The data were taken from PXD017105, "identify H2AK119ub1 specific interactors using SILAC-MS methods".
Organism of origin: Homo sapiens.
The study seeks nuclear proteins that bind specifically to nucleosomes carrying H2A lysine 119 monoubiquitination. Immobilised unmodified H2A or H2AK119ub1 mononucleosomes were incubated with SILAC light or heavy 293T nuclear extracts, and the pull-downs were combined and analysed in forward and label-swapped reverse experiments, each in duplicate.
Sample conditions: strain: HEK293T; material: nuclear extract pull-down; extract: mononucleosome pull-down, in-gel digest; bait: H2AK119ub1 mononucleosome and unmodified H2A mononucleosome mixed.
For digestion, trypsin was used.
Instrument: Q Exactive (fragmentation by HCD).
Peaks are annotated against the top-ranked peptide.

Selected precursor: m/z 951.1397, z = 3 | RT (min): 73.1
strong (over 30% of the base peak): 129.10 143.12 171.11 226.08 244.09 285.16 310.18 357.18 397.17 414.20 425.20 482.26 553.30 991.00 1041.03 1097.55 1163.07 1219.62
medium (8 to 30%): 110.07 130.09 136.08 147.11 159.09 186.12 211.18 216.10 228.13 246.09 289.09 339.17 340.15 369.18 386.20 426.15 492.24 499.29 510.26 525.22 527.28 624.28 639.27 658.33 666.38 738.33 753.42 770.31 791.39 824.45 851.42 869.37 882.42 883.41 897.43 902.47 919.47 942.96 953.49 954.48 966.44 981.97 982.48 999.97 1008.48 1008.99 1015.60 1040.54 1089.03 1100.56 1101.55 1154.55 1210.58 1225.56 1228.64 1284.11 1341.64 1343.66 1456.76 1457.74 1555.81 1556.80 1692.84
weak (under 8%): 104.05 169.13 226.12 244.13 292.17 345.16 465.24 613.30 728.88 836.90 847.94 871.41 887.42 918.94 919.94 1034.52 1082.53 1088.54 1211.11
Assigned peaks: {"147.11": "y1", "310.18": "y2", "425.20": "y3", "553.30": "y4", "666.38": "y5", "753.42": "y6", "824.45": "y7", "953.49": "y8", "1100.56": "y9", "1228.64": "y10", "1343.66": "y11", "1456.76": "y12", "728.88": "y12^2", "1555.81": "y13", "991.00": "y16^2", "1040.54": "y17^2", "1097.55": "y18^2", "1163.07": "y19^2", "1219.62": "y20^2", "1284.11": "y21^2", "171.11": "b2", "285.16": "b3", "414.20": "b4", "527.28": "b5", "658.33": "b6", "129.10": "y1-H2O", "130.09": "y1-NH3", "292.17": "y2-H2O", "1082.53": "y9-H2O", "902.47": "y15-NH3^2", "981.97": "y16-H2O^2", "982.48": "y16-NH3^2", "1088.54": "y18-H2O^2", "1089.03": "y18-NH3^2", "1154.55": "y19-NH3^2", "1211.11": "y20-NH3^2", "397.17": "b4-NH3", "510.26": "b5-NH3", "143.12": "a2", "386.20": "a4", "499.29": "a5", "216.10": "int(NE-CO)", "226.08": "int(NE-H2O)", "228.13": "int(LN)", "244.09": "int(NE)", "244.13": "int(DK)", "246.09": "int(MN)", "289.09": "int(C[+57.0215]Q)", "339.17": "int(LNE-H2O)", "345.16": "int(MNV)", "357.18": "int(LNE)", "426.15": "int(C[+57.0215]QH)", "465.24": "int(HVLD)", "525.22": "int(VC[+57.0215]QH)", "104.05": "immonium M", "110.07": "immonium H", "136.08": "immonium Y", "1041.03": "y17^2 13C"}
Peptide candidates: {"GLNELMNVC[+57.0215]QHVLDKFEASIKDYK": "very strong"}
PTMs: carbamidomethylation on C9
Mass error: -2.5 ppm
Intensity explained: 76%
Bond coverage: 20 of 23
Precursor neutral mass: 2850.397 Da
Stretches of unproven order: G1-L2, C9-H11